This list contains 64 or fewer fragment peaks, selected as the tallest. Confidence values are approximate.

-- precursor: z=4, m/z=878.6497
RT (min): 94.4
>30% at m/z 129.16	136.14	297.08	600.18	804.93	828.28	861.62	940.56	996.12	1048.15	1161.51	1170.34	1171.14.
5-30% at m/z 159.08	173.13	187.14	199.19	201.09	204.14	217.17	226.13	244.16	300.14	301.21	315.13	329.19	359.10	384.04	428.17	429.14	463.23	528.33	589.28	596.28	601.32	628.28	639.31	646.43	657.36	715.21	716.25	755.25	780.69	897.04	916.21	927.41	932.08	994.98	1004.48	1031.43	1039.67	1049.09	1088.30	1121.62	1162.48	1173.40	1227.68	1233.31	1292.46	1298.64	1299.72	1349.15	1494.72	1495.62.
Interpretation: GAMSVSLVADQNPFSQSALNSDDCFVLDHGSDGK
Chance of being right: 0.99
Modifications: none | Elemental formula: C147H227N41O55S2 | Error: +0.8 ppm | Explained intensity: 46% | Bond coverage: 17 of 33 | Source protein: Gelsolin (gsn.S, A0A8J0TN99) | Species: Xenopus laevis | Precursor neutral mass: 3510.570 Da | Residues the ladder does not order: G1-L7, V8-N12, A18-L19, S21-D22, C24-F25, G30-D32, G33-K34
Fragment assignments: b2 or y1-H2O (129.16), y2-NH3 (187.14), y2 (204.14), b4-H2O (329.19), b5-H2O (428.17), y5 (463.23), y11++ (589.28), y6 (600.18), b7-H2O (628.28), b7 (646.43), y7 (715.21), y7 isotope (716.25), y22+++ (780.69), y15++ (804.93), y8 (828.28), y17++ (897.04), y9 (927.41), y18++ (940.56), y19++ (1004.48), y20++ (1048.15), y21++ (1121.62), y22++ (1170.34), b12 (1173.40), y12 (1292.46), y14 (1494.72), y14 isotope (1495.62)

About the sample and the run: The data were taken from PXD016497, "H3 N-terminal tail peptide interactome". Sample: Xenopus laevis. Recorded for this sample: material: egg extract; extract: biotinylated H3.3 N-terminal tail peptide pull-down, streptavidin beads. Cleavage enzyme: trypsin. How were the spectra acquired? On Orbitrap Fusion, using HCD. Fragment m/z values are accurate only to about 0.5.